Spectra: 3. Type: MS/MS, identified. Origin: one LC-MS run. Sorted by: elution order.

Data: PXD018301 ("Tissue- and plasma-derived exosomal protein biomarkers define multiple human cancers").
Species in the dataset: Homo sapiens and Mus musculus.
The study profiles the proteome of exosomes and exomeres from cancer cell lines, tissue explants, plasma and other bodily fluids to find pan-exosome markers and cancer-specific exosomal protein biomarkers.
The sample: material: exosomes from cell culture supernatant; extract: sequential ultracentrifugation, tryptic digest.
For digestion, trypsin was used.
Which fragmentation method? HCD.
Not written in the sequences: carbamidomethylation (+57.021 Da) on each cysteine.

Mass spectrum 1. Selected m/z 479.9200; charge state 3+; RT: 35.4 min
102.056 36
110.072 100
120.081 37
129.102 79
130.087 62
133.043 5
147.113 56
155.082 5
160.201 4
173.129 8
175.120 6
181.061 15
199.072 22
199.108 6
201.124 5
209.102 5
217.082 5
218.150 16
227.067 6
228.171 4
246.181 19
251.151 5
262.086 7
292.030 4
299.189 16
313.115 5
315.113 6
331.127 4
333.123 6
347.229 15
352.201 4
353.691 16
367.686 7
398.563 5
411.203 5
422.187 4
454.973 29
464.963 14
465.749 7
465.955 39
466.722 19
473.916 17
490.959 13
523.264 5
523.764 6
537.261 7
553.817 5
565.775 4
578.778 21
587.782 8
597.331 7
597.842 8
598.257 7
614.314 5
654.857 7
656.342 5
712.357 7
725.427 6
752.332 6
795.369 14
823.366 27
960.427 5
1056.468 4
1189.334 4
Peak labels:
y1 147.11
y2 246.18
y3 347.23
y5(2+) 299.19
y7 725.43
y10(2+) 553.82
y11(2+) 597.33
y11(3+) 398.56
y12(2+) 654.86
y1-H2O 129.10
y1-NH3 130.09
y2-H2O 228.17
b2-H2O 227.07
b5-H2O 598.26
b7-H2O 752.33
b8-H2O 823.37
b9-H2O 960.43
b10-H2O(2+) 537.26
b11-H2O(2+) 587.78
a1 102.06
a2 217.08
prec-H2O(3+) 473.92
internal PG 155.08
internal TV-CO 173.13
internal TV 201.12
internal AH 209.10
internal HL 251.15
internal DSQ-H2O 313.12
internal DSQ 331.13
imm H 110.07
Likeliest peptide: EDSQRPGAHLTVK
Est. probability: 0.99

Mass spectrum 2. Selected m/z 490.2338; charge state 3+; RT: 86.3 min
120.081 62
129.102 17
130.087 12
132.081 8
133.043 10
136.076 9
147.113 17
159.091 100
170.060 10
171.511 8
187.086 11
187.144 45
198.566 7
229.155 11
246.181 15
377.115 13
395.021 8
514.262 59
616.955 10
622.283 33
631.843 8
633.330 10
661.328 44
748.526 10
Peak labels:
y1 147.11
y2 246.18
y5 622.28
b4 514.26
b5 661.33
y1-H2O 129.10
y1-NH3 130.09
y2-NH3 229.16
a5 633.33
internal CTD 377.12
imm F 120.08
imm C(cam) 133.04
imm W 159.09
Likeliest peptide: DRLEFWCTDVK
Est. probability: 0.95

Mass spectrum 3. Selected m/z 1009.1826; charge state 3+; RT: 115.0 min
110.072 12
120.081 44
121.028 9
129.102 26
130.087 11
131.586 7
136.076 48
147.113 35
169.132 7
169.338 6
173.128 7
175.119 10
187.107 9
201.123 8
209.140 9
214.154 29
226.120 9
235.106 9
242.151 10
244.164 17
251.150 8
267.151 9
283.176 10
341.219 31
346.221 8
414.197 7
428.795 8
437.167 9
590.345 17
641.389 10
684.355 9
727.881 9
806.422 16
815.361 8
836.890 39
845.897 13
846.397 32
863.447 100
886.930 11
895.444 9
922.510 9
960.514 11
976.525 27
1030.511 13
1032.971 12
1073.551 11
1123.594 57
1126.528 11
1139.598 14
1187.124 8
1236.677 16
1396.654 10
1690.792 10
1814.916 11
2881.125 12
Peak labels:
y1 147.11
y6 590.35
y8 806.42
y9 863.45
y10 976.53
y11 1123.59
y12 1236.68
b2 242.15
b3 341.22
b10 1139.60
b15 1690.79
b15(2+) 845.90
b16(2+) 895.44
y1-H2O 129.10
y1-NH3 130.09
b8-NH3 922.51
b15-H2O(2+) 836.89
b16-NH3(2+) 886.93
b19-NH3(2+) 1073.55
a2 214.15
internal SV 187.11
internal DGTY 437.17
imm F 120.08
imm Y 136.08
Likeliest peptide: QIVVDRVEAEDGTYDVIFLGTDSGSVLK
Est. probability: 0.90